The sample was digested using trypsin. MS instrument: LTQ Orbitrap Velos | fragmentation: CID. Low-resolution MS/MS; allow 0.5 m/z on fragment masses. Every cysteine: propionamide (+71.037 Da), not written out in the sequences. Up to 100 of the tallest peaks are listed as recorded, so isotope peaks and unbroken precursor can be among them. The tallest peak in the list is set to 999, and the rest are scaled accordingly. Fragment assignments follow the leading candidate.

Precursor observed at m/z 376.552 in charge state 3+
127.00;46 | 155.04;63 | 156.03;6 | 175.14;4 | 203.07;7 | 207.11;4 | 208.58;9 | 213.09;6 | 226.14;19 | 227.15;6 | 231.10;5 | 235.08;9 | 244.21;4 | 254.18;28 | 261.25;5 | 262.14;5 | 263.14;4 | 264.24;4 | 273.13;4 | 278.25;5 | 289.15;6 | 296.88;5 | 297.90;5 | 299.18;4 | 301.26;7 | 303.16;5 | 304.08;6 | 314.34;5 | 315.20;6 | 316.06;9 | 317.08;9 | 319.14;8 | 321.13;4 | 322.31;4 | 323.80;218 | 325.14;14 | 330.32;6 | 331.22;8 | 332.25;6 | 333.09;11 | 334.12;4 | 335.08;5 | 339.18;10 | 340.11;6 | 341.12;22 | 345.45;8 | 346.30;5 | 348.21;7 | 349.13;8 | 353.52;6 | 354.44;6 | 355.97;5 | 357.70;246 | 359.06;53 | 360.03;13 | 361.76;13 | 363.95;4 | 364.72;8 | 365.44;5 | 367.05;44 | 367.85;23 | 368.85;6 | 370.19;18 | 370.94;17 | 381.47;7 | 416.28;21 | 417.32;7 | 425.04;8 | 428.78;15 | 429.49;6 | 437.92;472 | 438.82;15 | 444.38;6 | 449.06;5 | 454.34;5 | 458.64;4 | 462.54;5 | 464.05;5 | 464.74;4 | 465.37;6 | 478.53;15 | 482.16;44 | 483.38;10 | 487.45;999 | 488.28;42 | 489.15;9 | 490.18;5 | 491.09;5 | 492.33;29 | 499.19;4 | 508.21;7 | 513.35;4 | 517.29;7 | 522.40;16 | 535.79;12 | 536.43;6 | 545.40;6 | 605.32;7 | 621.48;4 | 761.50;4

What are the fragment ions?
416.28: y3 | 323.80: y5++ | 437.92: y7++ | 487.45: y8++ | 357.70: y9+++ | 155.04: b2 | 254.18: b3 | 367.05: b4 | 482.16: b5 | 127.00: a2 | 417.32: y3 iso1

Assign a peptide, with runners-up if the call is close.
GPVLDTEIRK
Estimated confidence: 99%